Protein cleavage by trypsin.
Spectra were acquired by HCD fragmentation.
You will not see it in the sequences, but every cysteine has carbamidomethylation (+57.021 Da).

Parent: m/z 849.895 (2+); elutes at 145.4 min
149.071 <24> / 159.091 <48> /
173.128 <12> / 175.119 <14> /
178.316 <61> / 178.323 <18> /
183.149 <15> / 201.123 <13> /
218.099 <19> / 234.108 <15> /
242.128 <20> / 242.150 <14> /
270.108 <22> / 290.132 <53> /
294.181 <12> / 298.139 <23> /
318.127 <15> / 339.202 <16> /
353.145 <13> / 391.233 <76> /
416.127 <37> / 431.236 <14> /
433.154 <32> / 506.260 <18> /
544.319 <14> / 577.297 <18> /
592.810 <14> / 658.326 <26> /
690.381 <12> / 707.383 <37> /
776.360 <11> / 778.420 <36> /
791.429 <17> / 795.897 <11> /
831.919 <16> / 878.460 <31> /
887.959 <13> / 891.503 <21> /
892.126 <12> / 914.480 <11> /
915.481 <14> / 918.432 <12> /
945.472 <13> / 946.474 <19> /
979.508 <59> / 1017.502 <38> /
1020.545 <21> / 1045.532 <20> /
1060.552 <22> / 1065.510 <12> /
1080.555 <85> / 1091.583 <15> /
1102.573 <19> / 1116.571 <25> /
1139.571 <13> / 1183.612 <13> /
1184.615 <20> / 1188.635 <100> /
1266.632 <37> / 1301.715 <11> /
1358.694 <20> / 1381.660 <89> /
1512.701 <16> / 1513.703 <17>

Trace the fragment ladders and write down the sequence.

The precursor's neutral mass is 1697.775 Da, given m/z 849.895 and charge 2+.

y ions: C-terminus first, starting mass water plus a proton (19.018):
y2 294.181: +275.163 = perhaps F + K (order unknown)
y3 391.233: +97.052 = P
y4 506.260: +115.027 = D
y5 577.297: +71.037 = A
y6 690.381: +113.084 = L/I
y7 791.429: +101.048 = T
y8 878.460: +87.031 = S
y9 979.508: +101.048 = T
y10 1080.555: +101.047 = T
y11 1266.632: +186.077 = W
y12 1381.660: +115.028 = D
y13 1512.701: +131.041 = M
Remainder from the last y ion to MH+: 186.08 = W

b fragments, read from the N-terminus, starting with one proton (1.007):
b2 318.127: +317.120 = perhaps M + W (order unknown)
b3 433.154: +115.027 = D

Putting the steps together: WMDWTTSTLADP{275.163}. This is not a full sequence. L is written for L/I.

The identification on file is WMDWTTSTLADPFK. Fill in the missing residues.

275.163 = FK (calculated 275.163)
The whole peptide comes to 1697.776 Da, against 1697.775 measured.

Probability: 99%
Fragment annotation:
ion	m/z
imm(W)	159.091
a2	290.132
y2	294.181
b2	318.127
y3	391.233
b3	433.154
y4	506.260
y5	577.297
y6	690.381
y7	791.429
y8	878.460
y9	979.508
y10	1080.555
y11	1266.632
y12	1381.660
y13	1512.701
y13 M+1	1513.703